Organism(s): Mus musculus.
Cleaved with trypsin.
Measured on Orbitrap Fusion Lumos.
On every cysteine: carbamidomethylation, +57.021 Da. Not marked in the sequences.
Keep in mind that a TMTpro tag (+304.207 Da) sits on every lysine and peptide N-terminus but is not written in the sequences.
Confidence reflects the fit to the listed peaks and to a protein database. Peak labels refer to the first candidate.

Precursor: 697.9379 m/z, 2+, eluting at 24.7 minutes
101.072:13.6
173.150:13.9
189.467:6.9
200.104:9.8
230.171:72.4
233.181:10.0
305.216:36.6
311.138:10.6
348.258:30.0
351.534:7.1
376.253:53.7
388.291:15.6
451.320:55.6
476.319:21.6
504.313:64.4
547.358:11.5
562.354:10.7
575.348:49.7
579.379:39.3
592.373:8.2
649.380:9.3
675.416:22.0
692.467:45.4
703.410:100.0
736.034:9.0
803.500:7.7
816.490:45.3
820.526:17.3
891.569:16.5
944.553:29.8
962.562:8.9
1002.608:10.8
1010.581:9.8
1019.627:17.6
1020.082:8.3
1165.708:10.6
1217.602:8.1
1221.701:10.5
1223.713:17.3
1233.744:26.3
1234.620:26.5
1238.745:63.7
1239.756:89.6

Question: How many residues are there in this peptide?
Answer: Its length is 7 residues.

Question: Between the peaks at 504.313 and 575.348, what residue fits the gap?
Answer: Here the gap is 71.035, a match for alanine (A) with its residue mass of 71.037.

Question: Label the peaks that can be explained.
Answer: y1 +K at 451.320, y2 +Q at 579.379, y3 +L at 692.467, y4 +Q at 820.526, y5 +A at 891.569, y6 +Q at 1019.627, b1 +A at 376.253, b2 +Q at 504.313, b3 +A at 575.348, b4 +Q at 703.410, b5 +L at 816.490, b6 +Q at 944.553, y2-NH3 at 562.354, y4-NH3 at 803.500, y6-NH3 at 1002.608, a1 at 348.258, a2 at 476.319, a3 at 547.358, a4 at 675.416, int. QA at 200.104, imm(Q) at 101.072, cleaved tag at 305.216

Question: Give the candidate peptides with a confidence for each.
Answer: AQAQLQK (very high, 99%)

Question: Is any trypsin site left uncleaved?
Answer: It has none.

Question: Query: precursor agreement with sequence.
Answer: The m/z calculates to 697.9342, so the error is +5.3 ppm.

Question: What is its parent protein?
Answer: Coiled-coil domain-containing protein 50 (Ccdc50, Q810U5), residues 69 to 75.

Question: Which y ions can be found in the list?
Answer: y1, y2, y3, y4, y5 and y6.